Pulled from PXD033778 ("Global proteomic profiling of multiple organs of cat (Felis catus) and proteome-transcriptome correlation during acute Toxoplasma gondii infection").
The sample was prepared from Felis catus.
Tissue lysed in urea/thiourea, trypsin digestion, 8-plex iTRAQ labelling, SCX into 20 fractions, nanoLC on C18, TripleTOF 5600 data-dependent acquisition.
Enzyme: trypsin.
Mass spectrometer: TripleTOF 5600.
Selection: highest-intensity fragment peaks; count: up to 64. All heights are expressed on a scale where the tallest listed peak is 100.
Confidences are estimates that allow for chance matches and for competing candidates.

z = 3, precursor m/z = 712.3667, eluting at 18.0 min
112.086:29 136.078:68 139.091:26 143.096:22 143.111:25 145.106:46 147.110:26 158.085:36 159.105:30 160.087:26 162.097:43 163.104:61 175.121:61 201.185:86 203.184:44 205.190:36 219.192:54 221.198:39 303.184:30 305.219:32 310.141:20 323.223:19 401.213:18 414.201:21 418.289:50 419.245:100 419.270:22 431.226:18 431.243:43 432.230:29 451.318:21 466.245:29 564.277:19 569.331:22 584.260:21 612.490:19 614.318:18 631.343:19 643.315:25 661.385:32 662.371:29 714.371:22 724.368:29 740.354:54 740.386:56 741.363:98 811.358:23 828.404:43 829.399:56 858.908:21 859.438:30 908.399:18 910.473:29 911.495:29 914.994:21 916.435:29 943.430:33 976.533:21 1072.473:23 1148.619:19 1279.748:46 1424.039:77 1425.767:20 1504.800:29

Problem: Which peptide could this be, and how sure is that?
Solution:
1. (+304.21)-NPDK(+304.21)EDNTFYQR	99%

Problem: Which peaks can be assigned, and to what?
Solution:
immonium Y 136.078
y1 175.121
y6 828.404
y7 943.430
y2 303.184
y3 466.245
y9 1504.800
y6-NH3 811.358
y8 1072.473
y5 714.371
b3 631.343
b3-NH3 614.318

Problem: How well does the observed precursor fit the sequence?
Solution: The m/z should be 712.3708 in theory, so the error is -5.7 ppm.

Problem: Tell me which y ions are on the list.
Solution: y1, y2, y3, y5, y6, y7, y8 and y9.

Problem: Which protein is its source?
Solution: Cystatin LXN-type domain-containing protein (LXN, A0ABI7WYP2), residues 98 to 109.